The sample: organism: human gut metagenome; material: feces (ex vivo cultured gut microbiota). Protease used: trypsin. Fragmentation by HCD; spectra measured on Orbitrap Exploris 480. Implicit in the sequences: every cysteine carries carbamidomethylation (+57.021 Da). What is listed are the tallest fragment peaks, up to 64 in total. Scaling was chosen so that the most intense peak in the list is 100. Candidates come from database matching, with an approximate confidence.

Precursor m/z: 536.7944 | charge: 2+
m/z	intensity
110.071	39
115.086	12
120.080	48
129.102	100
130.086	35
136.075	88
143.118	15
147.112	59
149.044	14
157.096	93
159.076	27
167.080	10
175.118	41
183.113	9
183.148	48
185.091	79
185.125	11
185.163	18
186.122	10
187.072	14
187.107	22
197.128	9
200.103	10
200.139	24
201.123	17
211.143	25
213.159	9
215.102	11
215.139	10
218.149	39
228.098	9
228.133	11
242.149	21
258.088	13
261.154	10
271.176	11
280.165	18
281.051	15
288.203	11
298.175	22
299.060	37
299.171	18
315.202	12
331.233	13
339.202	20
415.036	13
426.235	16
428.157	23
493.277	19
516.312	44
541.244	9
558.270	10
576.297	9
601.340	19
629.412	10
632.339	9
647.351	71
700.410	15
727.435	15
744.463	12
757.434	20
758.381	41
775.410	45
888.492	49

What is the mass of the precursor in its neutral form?
First m/z − 1.00728, then × 2: 1071.574 Da.

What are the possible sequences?
SPLQMGGALAK, probability 0.99

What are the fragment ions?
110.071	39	?
115.086	12	?
120.080	48	?
129.102	100	y1-H2O
130.086	35	y1-NH3
136.075	88	?
143.118	15	?
147.112	59	y1
149.044	14	?
157.096	93	a2
159.076	27	?
167.080	10	b2-H2O
175.118	41	?
183.113	9	?
183.148	48	PL-CO internal
185.091	79	b2
185.125	11	?
185.163	18	?
186.122	10	?
187.072	14	?
187.107	22	?
197.128	9	?
200.103	10	?
200.139	24	y2-H2O
201.123	17	y2-NH3
211.143	25	PL internal
213.159	9	?
215.102	11	?
215.139	10	?
218.149	39	y2
228.098	9	?
228.133	11	?
242.149	21	LQ internal
258.088	13	?
261.154	10	?
271.176	11	?
280.165	18	b3-H2O
281.051	15	?
288.203	11	?
298.175	22	b3
299.060	37	?
299.171	18	GGAL internal
315.202	12	?
331.233	13	y3
339.202	20	PLQ internal
415.036	13	?
426.235	16	b4
428.157	23	?
493.277	19	y10 2+
516.312	44	y6
541.244	9	?
558.270	10	?
576.297	9	?
601.340	19	?
629.412	10	?
632.339	9	?
647.351	71	y7
700.410	15	?
727.435	15	?
744.463	12	?
757.434	20	?
758.381	41	y8-NH3
775.410	45	y8
888.492	49	y9

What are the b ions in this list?
b2, b3 and b4.

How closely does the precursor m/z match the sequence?
The error is -0.4 ppm relative to the theoretical m/z of 536.7946.

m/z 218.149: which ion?
It is y2 at m/z 218.149: the last 2 residues (AK), charge 1+.